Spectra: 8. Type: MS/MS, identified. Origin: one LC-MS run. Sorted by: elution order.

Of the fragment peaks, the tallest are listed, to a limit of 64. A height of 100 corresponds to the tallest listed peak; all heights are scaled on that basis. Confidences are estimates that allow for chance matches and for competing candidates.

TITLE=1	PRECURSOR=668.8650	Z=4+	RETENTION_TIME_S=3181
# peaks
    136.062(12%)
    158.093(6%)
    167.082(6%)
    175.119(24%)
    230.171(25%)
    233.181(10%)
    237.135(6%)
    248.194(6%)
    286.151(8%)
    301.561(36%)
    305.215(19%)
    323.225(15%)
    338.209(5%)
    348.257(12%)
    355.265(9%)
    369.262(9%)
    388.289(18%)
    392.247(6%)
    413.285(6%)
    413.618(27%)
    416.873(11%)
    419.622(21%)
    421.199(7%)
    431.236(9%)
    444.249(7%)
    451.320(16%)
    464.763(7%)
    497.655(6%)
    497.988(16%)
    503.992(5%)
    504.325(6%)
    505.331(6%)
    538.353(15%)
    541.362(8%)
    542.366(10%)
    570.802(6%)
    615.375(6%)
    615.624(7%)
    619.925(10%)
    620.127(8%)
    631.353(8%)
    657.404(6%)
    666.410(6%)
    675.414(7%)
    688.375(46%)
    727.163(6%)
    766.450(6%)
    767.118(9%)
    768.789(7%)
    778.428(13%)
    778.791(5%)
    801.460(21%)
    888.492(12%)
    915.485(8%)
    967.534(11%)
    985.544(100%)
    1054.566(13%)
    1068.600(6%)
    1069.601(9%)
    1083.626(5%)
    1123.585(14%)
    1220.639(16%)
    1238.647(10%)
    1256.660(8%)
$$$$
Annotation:
y1-NH3 158.093
y1 175.119
y2-NH3 286.151
intact tag 305.215
b1^2+ 369.262
y3 431.236
b3-H3PO4^2+ 619.925
y5 631.353
y6 688.375
y7 801.460
y8 888.492
y9-H2O 967.534
y9 985.544
y10-H3PO4 1054.566
y12-H3PO4 1238.647
Peptide call: [TMTpro]-K[TMTpro]K[TMTpro]S[Phospho]PSS[Phospho]PSLGSLQQR
Certainty: high
Lower-ranked matches: none found
Modifications: a TMTpro tag on the N-terminus, a TMTpro tag on K1, a TMTpro tag on K2, phosphorylation on S3 and phosphorylation on S6
Formula: C91[13C]21H195N25[15N]6O38P2
Precursor mass error: +1.0 ppm
Explained intensity: 38%
Neutral mass: 2671.431 Da

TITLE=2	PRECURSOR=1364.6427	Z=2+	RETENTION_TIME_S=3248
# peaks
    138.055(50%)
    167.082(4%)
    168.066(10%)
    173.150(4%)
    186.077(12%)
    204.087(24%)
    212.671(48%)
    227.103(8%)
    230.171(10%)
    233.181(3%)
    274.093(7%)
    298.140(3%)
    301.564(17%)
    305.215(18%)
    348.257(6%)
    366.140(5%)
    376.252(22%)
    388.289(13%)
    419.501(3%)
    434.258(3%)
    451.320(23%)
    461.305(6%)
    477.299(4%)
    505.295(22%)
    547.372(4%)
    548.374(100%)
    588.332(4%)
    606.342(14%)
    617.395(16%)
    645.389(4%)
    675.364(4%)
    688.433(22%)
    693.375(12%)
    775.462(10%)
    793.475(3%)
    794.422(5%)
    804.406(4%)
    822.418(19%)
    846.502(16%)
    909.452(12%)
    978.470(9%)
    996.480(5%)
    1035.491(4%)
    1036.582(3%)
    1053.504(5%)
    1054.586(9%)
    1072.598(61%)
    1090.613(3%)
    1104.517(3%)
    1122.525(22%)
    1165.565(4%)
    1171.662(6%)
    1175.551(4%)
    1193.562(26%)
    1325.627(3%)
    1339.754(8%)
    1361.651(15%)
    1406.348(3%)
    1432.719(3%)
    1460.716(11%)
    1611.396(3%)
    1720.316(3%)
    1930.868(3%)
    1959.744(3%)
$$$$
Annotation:
internal PE 227.103
internal PEA 298.140
intact tag 305.215
a1 348.257
b1 376.252
y1 451.320
a2 477.299
b2 505.295
y2 548.374
b3-H2O 588.332
b3 606.342
y3-H3PO4 617.395
b4-H2O 675.364
y4-H3PO4 688.433
b4 693.375
y5-H3PO4 775.462
a5 794.422
b5-H2O 804.406
b5 822.418
y6-H3PO4 846.502
b6 909.452
b7-H2O 978.470
b7 996.480
b8-H2O 1035.491
b8 1053.504
y8-H3PO4 1072.598
b9-H3PO4 1122.525
y9-H3PO4 1171.662
b10-H3PO4 1193.562
y11-H3PO4 1339.754
b12-H3PO4 1361.651
b13-H3PO4 1460.716
Peptide call: [TMTpro]-AETSESSGS[Phospho]APAVPEASAS[Phospho]PK[TMTpro]
Certainty: very high
Lower-ranked matches: none found
Modifications: a TMTpro tag on the N-terminus, phosphorylation on S9, phosphorylation on S19 and a TMTpro tag on K21
Formula: C96[13C]14H182N24[15N]4O47P2
Precursor mass error: +6.2 ppm
Explained intensity: 65%
Neutral mass: 2727.271 Da

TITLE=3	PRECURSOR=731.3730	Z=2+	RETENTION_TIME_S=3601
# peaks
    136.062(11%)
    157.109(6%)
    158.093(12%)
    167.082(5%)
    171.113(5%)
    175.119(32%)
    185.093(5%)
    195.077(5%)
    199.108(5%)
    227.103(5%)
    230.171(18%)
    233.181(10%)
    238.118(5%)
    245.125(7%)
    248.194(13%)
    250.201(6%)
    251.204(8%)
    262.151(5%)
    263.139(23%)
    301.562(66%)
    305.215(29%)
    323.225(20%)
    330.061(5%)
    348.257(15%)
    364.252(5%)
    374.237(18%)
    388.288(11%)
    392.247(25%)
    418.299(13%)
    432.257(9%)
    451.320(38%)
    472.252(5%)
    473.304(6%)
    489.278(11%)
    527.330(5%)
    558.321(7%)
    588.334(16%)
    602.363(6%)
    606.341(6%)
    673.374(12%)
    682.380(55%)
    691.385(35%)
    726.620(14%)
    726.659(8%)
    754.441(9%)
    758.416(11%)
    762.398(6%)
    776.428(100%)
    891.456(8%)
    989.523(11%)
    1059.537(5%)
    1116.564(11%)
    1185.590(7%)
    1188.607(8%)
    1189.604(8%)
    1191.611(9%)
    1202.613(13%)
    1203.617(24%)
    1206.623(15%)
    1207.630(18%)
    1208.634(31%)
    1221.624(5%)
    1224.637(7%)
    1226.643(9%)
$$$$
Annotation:
y1-H2O 157.109
y1-NH3 158.093
y1 175.119
y2-NH3 245.125
y2 262.151
intact tag 305.215
y4 432.257
y5-NH3 472.252
b2-H3PO4 473.304
y5 489.278
b3-H3PO4 588.334
y6 602.363
precursor-H3PO4^2+ 682.380
y8-H2O 758.416
b5-H3PO4 762.398
y8 776.428
y9 891.456
b8-H3PO4 989.523
Peptide call: [TMTpro]-S[Phospho]VDSSLGGLSR
Certainty: high
Lower-ranked matches: none found
Modifications: a TMTpro tag on the N-terminus and phosphorylation on S1
Formula: C51[13C]7H102N15[15N]2O24P
Precursor mass error: +8.0 ppm
Explained intensity: 36%
Neutral mass: 1460.731 Da

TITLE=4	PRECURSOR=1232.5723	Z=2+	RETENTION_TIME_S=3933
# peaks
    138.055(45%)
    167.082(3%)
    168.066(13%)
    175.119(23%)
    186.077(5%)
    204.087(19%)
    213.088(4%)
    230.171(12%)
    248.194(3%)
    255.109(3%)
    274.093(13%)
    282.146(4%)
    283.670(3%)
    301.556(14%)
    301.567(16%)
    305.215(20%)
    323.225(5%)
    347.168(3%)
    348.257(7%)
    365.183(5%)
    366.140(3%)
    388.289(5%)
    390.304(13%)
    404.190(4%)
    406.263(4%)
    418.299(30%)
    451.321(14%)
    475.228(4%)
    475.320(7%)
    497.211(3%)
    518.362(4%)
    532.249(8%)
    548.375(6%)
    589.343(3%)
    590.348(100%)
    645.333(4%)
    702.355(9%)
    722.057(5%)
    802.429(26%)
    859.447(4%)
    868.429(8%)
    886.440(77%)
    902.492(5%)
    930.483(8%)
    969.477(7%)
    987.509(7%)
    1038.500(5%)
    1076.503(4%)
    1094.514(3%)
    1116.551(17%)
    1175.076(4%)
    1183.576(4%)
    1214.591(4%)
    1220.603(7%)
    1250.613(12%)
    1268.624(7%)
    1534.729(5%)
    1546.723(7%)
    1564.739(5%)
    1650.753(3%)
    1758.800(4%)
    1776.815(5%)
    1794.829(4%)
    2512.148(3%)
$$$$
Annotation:
y1 175.119
internal DP 213.088
internal PPS 282.146
intact tag 305.215
y3 347.168
a1 390.304
y4 404.190
b1 418.299
y5 475.228
b2 475.320
y6 532.249
b3 590.348
y7 645.333
y8 702.355
b5 802.429
b6 859.447
y10-H2O 868.429
y10 886.440
a7 902.492
b7 930.483
b8 987.509
b9 1116.551
precursor-H3PO4^2+ 1183.576
y14-H3PO4 1250.613
y18-H3PO4 1564.739
y20-H3PO4 1776.815
Peptide call: [TMTpro]-LGDPDGAGEPPST[Phospho]PSGLGAGGDR
Certainty: high
Lower-ranked matches: none found
Modifications: a TMTpro tag on the N-terminus and phosphorylation on T13
Formula: C93[13C]7H160N27[15N]2O41P
Precursor mass error: +2.5 ppm
Explained intensity: 59%
Neutral mass: 2463.130 Da

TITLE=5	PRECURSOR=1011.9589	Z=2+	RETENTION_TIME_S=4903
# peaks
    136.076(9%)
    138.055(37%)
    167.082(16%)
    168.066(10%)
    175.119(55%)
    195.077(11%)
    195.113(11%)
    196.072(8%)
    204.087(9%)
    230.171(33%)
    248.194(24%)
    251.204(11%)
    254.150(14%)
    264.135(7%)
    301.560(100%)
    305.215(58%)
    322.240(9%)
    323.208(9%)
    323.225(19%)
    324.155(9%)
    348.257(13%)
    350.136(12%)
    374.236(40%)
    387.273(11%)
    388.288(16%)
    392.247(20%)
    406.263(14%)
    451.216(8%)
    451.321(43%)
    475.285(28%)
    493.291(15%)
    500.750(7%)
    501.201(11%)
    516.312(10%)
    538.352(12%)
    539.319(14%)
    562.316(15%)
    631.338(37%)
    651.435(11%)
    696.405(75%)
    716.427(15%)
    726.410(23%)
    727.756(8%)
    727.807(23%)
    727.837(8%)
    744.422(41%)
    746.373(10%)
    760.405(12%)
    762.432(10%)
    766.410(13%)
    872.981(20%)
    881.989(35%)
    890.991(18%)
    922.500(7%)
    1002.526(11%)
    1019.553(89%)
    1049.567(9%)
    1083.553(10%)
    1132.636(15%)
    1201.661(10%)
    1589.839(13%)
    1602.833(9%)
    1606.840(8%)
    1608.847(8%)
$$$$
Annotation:
y1 175.119
intact tag 305.215
y3 387.273
b1 392.247
b2-H2O 475.285
b2 493.291
y4 516.312
b3-H3PO4 562.316
y6-CH4SO 696.405
y6 760.405
y8-CH4SO 922.500
y9-CH4SO 1019.553
y9 1083.553
y10-CH4SO 1132.636
Peptide call: [TMTpro]-STS[Phospho]S[Phospho]LPPEPM[Oxidation]EIVR
Certainty: high
Lower-ranked matches: none found
Modifications: a TMTpro tag on the N-terminus, phosphorylation on S3, phosphorylation on S4 and oxidation on M10
Formula: C74[13C]7H138N18[15N]2O33P2S
Precursor mass error: -3.7 ppm
Explained intensity: 32%
Neutral mass: 2021.903 Da

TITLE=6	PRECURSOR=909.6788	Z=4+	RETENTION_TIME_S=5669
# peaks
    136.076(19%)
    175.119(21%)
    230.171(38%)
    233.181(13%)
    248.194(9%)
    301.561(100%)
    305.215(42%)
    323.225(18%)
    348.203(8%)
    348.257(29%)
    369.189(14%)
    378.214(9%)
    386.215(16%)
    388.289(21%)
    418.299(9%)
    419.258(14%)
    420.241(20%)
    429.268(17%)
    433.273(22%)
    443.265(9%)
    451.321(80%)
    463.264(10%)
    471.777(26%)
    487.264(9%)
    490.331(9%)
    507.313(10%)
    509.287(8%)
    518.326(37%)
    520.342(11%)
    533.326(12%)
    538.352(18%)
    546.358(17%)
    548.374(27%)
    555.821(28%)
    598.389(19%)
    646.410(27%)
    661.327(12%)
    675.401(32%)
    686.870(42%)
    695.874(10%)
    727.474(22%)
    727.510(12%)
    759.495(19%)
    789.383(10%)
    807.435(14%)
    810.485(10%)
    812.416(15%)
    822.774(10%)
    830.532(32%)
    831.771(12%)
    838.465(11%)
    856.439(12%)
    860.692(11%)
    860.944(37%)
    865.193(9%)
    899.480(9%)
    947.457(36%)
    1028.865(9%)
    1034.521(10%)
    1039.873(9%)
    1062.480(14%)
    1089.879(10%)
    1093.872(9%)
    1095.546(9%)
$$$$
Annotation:
y1 175.119
intact tag 305.215
y3-NH3 369.189
y3 386.215
b5^2+ 443.265
b6-NH3^2+ 463.264
b6^2+ 471.777
y4 487.264
b8-H3PO4^2+ 555.821
y6 661.327
b10-H3PO4^2+ 686.870
y7 789.383
y12^2+ 812.416
y9 947.457
y16-H3PO4^2+ 1034.521
y10 1062.480
Peptide call: [TMTpro]-RTSVHGVS[Phospho]FDIS[Phospho]FDK[TMTpro]EDSAQSSTPNR
Certainty: high
Lower-ranked matches: none found
Modifications: a TMTpro tag on the N-terminus, phosphorylation on S8, phosphorylation on S12 and a TMTpro tag on K15
Formula: C136[13C]14H239N39[15N]4O57P2
Precursor mass error: -2.5 ppm
Explained intensity: 25%
Neutral mass: 3634.686 Da

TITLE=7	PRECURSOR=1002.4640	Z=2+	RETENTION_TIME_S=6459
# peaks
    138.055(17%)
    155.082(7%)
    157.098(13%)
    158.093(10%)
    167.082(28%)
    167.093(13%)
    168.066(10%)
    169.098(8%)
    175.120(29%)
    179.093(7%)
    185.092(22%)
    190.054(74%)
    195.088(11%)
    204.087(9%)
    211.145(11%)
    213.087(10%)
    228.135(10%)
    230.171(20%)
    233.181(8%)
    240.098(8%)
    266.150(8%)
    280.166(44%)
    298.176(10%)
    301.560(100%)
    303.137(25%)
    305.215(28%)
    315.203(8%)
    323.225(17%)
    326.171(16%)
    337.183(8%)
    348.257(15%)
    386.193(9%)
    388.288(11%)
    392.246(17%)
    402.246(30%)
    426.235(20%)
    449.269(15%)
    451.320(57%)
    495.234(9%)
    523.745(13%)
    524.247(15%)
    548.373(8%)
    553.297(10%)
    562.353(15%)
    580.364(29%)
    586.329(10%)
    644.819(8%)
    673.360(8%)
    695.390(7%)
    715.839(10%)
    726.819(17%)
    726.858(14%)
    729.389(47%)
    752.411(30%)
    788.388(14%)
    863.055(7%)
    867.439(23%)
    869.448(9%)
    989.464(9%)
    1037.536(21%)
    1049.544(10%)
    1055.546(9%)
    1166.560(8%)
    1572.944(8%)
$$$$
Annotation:
b1 190.054
internal LPS-H2O 280.166
internal LPS 298.176
b2 303.137
intact tag 305.215
internal PSLQ 426.235
y1 451.320
y2-H2O 562.353
y2 580.364
y3 695.390
y4 752.411
y5 867.439
y7-H3PO4 1049.544
Peptide call: [Acetyl]-M[Oxidation]LPSLQES[Phospho]LDGDEK[TMTpro]
Certainty: high
Lower-ranked matches: none found
Modifications: acetylation on the N-terminus, oxidation on M1, phosphorylation on S8 and a TMTpro tag on K14
Formula: C75[13C]7H136N17[15N]2O34PS
Precursor mass error: +0.2 ppm
Explained intensity: 33%
Neutral mass: 2002.913 Da

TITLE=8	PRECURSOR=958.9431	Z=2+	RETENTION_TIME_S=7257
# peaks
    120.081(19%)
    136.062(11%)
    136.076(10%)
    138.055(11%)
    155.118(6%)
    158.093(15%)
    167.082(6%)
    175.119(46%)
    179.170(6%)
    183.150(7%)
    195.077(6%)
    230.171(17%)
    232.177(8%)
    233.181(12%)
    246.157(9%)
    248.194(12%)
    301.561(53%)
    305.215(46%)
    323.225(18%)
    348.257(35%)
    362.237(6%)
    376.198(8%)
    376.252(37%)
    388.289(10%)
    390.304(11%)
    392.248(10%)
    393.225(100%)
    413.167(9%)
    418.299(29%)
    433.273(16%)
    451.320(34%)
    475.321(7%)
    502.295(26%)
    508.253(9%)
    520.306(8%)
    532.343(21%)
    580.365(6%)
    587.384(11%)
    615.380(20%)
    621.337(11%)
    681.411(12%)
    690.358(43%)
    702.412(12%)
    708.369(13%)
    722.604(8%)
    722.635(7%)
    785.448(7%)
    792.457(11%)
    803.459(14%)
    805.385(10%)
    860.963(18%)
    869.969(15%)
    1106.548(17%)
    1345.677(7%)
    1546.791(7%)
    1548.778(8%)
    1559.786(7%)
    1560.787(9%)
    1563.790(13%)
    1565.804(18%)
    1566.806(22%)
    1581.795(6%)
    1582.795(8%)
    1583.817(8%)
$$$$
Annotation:
Imm-F 120.081
y1-NH3 158.093
y1 175.119
y2 246.157
intact tag 305.215
a1 348.257
y3-NH3 376.198
b1 376.252
y3 393.225
b2 433.273
b3-H3PO4 502.295
y4 508.253
b4-H3PO4 615.380
y5 621.337
y6-H3PO4 690.358
b5-H3PO4 702.412
b6-H3PO4 803.459
y7-H3PO4 805.385
y10-H3PO4 1106.548
Peptide call: [TMTpro]-AGS[Phospho]ISTLDS[Phospho]LDFAR
Certainty: high
Lower-ranked matches: [TMTpro]-AGSIS[Phospho]TLDS[Phospho]LDFAR, very low
The site of the modification is ambiguous.
Modifications: a TMTpro tag on the N-terminus, phosphorylation on S3 and phosphorylation on S9
Formula: C70[13C]7H128N18[15N]2O32P2
Precursor mass error: +3.2 ppm
Explained intensity: 47%
Neutral mass: 1915.872 Da

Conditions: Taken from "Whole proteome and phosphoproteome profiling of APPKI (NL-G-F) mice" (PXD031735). Origin (species): Mus musculus. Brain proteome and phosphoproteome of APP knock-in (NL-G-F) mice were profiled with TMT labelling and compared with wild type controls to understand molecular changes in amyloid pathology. Experimental condition: material: brain. Cleaved with trypsin. Instrument and fragmentation method: Q Exactive HF, HCD.